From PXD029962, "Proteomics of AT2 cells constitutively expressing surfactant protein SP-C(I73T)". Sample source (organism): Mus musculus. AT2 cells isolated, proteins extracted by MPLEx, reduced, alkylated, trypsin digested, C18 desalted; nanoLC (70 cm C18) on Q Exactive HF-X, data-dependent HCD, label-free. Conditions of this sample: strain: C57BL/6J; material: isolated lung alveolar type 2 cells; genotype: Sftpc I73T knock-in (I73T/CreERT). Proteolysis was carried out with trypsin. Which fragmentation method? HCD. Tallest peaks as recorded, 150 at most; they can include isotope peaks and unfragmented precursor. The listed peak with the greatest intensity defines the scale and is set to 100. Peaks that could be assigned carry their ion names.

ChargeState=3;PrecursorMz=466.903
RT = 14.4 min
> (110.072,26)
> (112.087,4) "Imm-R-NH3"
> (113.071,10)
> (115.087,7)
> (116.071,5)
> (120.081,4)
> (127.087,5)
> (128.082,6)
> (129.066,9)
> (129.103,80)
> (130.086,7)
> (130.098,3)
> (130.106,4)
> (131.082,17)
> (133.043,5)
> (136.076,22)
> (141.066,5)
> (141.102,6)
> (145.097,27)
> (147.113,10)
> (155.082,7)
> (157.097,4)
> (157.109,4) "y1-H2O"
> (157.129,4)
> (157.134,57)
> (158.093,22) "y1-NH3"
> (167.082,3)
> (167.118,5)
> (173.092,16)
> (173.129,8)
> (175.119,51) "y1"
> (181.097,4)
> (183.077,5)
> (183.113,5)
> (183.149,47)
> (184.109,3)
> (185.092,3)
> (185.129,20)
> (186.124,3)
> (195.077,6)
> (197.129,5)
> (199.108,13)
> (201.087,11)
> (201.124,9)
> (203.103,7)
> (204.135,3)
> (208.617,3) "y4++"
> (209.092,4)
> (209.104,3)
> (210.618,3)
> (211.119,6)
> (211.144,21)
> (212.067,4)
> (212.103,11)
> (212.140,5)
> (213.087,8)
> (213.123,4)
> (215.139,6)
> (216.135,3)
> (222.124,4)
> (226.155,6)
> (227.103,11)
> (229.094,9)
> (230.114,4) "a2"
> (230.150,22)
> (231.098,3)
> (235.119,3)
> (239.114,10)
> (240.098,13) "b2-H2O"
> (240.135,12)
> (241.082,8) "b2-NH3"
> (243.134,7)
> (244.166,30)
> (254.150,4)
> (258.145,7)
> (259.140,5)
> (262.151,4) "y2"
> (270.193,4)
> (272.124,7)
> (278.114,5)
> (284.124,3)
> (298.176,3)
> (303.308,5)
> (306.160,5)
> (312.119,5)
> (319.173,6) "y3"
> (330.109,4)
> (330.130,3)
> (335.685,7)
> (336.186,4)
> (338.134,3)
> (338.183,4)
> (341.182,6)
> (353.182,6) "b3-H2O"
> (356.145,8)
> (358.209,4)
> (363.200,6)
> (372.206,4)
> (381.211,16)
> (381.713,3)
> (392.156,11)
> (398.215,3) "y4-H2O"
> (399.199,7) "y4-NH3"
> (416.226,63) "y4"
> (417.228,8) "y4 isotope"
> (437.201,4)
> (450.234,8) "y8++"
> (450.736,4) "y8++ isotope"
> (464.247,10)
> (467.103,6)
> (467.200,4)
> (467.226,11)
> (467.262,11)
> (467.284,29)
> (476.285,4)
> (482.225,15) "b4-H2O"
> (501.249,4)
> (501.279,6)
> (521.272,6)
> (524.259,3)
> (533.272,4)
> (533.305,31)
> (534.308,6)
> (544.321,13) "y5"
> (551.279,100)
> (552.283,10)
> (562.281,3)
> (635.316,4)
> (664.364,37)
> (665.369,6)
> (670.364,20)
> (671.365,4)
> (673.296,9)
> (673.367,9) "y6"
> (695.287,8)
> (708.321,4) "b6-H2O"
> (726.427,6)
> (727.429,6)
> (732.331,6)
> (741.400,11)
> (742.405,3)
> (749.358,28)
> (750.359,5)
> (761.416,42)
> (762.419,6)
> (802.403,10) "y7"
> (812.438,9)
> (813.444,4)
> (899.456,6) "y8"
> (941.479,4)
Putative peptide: QELEPEEKPGSR (99%)
PTMs: none | Formula: C58H95N17O23 | Calculated monoisotopic mass: 1397.6787 Da | Intensity explained: 17% | Bonds covered: 8 of 11 | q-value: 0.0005 | From protein: A-kinase anchor protein 9 (Akap9, Q70FJ1) | Residues: 3337-3348 | Organism: Mus musculus | Measured neutral mass: 1397.687 Da
Further peaks fit a co-eluting peptide: TAPLSTTSR, 2+, precursor 467.26. Ions: b2 173.09, y3 363.20, y4 464.25, y5 551.28, y6 664.36, y7 761.42